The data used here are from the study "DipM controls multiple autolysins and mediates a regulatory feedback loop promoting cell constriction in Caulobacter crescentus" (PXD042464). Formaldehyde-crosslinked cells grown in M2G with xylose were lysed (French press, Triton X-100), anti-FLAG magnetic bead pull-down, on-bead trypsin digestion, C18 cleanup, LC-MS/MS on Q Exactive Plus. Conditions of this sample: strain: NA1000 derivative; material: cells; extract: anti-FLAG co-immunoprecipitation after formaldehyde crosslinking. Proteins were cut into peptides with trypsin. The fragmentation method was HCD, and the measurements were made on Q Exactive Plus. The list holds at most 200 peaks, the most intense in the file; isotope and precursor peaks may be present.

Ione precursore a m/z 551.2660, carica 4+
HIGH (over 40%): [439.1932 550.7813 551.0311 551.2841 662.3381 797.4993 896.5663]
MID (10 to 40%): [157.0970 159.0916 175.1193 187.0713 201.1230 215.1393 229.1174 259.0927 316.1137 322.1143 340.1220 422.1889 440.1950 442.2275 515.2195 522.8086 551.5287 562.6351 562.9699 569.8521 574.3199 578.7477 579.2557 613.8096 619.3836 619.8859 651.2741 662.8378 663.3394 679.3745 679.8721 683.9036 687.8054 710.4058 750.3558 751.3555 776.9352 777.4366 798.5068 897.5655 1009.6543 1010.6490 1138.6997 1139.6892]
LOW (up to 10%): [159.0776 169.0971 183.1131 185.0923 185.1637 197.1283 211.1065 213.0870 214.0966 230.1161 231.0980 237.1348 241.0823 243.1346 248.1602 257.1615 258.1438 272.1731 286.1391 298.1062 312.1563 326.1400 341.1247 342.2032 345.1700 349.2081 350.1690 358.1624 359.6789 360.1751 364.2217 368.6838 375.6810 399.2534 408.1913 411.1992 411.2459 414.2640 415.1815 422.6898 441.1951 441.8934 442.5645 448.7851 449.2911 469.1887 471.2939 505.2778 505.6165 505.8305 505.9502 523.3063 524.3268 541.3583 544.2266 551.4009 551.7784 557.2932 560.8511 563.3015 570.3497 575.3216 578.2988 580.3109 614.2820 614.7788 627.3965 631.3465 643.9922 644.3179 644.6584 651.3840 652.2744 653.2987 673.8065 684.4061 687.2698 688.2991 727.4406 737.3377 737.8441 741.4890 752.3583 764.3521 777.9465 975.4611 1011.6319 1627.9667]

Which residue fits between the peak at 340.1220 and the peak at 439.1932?
The gap comes to 99.0712. The residue that fits is valine (V), residue mass 99.0684.

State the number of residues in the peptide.
19 amino acid residues.

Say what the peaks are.
248.1602 -> y2+ | 349.2081 -> y3+ | 574.3199 -> y5+ | 578.2988 -> y9++ | 613.8096 -> y10++ | 662.3381 -> y11++ | 441.8934 -> y11+++ | 340.1220 -> b3+ | 439.1932 -> b4+ | 651.2741 -> b6+ | 326.1400 -> b6++ | 764.3521 -> b7+ | 557.2932 -> y5-NH3+ | 322.1143 -> b3-H2O+ | 411.1992 -> a4+ | 312.1563 -> VPD internal | 441.1951 -> PDID internal | 750.3558 -> PAYRFD internal | 341.1247 -> b3+ 13C | 440.1950 -> b4+ 13C | 442.2275 -> y11+++ 13C | 442.5645 -> y11+++ 13C2 | 575.3216 -> y5+ 13C | 652.2744 -> b6+ 13C | 662.8378 -> y11++ 13C | 663.3394 -> y11++ 13C2 | 751.3555 -> PAYRFD internal 13C | 752.3583 -> PAYRFD internal 13C2

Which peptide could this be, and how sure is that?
{"DSHVPDIDPAYRFDPQTTK": 0.99}
Likely interfering peptide: VGEEVEIVGIRPVQK/3 at m/z 551.32, with 157.0970 -> b2+ | 286.1391 -> b3+ | 415.1815 -> b4+ | 471.2939 -> y4+ | 627.3965 -> y5+ | 797.4993 -> y7+ | 896.5663 -> y8+ | 1009.6543 -> y9+ | 1138.6997 -> y10+